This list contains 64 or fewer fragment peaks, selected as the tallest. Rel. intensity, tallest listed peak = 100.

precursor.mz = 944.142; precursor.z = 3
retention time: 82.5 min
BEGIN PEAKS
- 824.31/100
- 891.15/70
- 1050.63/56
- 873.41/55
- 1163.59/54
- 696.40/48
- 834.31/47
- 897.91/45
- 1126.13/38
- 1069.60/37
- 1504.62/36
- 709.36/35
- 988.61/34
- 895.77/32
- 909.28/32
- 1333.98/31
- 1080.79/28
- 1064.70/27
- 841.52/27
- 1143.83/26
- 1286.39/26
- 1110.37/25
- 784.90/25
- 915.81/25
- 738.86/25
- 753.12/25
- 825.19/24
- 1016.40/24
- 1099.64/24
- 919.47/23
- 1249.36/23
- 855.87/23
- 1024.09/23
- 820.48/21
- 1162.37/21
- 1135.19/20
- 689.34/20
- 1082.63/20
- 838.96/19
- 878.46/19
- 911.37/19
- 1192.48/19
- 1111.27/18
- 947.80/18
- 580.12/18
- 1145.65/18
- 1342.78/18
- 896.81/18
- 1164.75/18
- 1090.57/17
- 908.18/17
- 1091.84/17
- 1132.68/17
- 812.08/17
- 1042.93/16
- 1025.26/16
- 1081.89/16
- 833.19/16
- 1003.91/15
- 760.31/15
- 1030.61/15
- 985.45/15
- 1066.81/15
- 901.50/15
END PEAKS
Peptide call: VDFFAIEM[+15.9949]LDGHLYLLLDM[+15.9949]GSGTIK, 99%
Molecular formula: C129H200N28O39S2
Theoretical neutral mass: 2829.3969 Da
Explained intensity: 42%
Measured neutral mass: 2829.404 Da
Annotated peaks:
- 824.31: y8
- 891.15: b15(2+)
- 1050.63: y10
- 1163.59: y11
- 696.40: b12(2+)
- 834.31: b14(2+)
- 1126.13: y20(2+)
- 1069.60: y19(2+)
- 1504.62: b13
- 709.36: y7
- 1286.39: b23(2+)
- 753.12: b13(2+)
- 825.19: y8 iso1
- 919.47: y9-H2O
- 1135.19: b19(2+)
- 1082.63: b9
- 911.37: y24(3+)
- 1342.78: b24(2+)
- 1164.75: y11 iso1
- 1003.91: b17(2+)

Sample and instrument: The study's record names Mus musculus and Rattus norvegicus. Sample conditions: material: brain membrane fraction; treatment: affinity purification with anti-NRX1-3; method: Orbitrap Elite, CID top10. Proteins were proteolysed with trypsin. The technique used to fragment the peptides was CID. Fragments were measured at unit resolution, so match them within 0.5 m/z.